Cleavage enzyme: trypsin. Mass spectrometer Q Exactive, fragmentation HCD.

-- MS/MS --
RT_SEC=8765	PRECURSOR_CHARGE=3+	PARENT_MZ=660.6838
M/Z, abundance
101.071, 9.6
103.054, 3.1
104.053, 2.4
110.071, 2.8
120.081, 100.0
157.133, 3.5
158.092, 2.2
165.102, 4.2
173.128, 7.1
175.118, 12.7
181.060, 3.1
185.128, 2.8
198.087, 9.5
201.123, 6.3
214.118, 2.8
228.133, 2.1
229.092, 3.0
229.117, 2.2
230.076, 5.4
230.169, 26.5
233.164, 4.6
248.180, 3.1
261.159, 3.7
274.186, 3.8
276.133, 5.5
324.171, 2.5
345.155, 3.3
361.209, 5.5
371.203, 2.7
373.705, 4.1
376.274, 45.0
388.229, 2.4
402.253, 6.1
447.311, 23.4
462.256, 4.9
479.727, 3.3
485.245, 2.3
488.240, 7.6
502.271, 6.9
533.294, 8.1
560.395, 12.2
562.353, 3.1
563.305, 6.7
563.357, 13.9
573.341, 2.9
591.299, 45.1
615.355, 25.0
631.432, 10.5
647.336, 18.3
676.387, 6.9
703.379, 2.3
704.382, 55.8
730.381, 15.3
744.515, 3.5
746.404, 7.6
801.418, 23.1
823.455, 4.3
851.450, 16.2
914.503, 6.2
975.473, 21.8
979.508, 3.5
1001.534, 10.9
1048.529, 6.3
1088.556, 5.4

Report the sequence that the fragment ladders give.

Precursor at m/z 660.6838 and 3+, hence neutral mass 1979.030 Da.

Starting from water plus a proton (19.018), the y series reads from the C-terminus:
y1 175.118: +156.100 = R
y2 274.186: +99.068 = V
y3 388.229: +114.043 = N
y4 502.271: +114.042 = N
y5 615.355: +113.084 = L/I
y6 730.381: +115.026 = D
y7 801.418: +71.037 = A
y8 914.503: +113.085 = L/I
y9 1001.534: +87.031 = S
Last y ion to MH+: 978.50 = an unassigned stretch

b series, read from the N-terminus, beginning at a proton (1.007):
b1 361.209: +360.202 = M with the terminal +229.16
b2 462.256: +101.047 = T
b3 591.299: +129.043 = E
b4 704.382: +113.083 = L/I
b5 851.450: +147.068 = F
b6 979.508: +128.058 = Q

The peptide that matches is [TMT6plex]-MTELFQSLADLNNVR, with a calculated mass of 1979.035 Da. The mass differences alone cannot distinguish L from I.

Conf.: 99%
What each peak is: 101.071 -> Q immonium, 104.053 -> M immonium, 120.081 -> F immonium, 157.133 -> internal LA-CO, 158.092 -> y1-NH3+, 173.128 -> internal SL-CO, 175.118 -> y1+, 185.128 -> internal LA, 201.123 -> internal SL, 214.118 -> internal NV, 228.133 -> internal LN, 229.092 -> internal NN, 229.117 -> internal DL, 230.169 -> tag ion, 233.164 -> internal LF-CO, 261.159 -> internal LF, 274.186 -> y2+, 276.133 -> internal FQ, 361.209 -> b1+, 371.203 -> y3-NH3+, 388.229 -> y3+, 462.256 -> b2+, 485.245 -> y4-NH3+, 502.271 -> y4+, 563.305 -> a3+, 591.299 -> b3+, 615.355 -> y5+, 676.387 -> a4+, 704.382 -> b4+, 730.381 -> y6+, 801.418 -> y7+, 823.455 -> a5+, 851.450 -> b5+, 914.503 -> y8+, 979.508 -> b6+, 1001.534 -> y9+, 1048.529 -> b7-H2O+
Probably mixed in: [TMT6plex]-TAMNVNDLFLAIAK[TMT6plex] (3+), giving 376.274 -> y1+, 402.253 -> b2+, 447.311 -> y2+, 533.294 -> b3+, 560.395 -> y3+, 631.432 -> y4+, 647.336 -> b4+, 744.515 -> y5+, 746.404 -> b5+, 975.473 -> b7+, 1088.556 -> b8+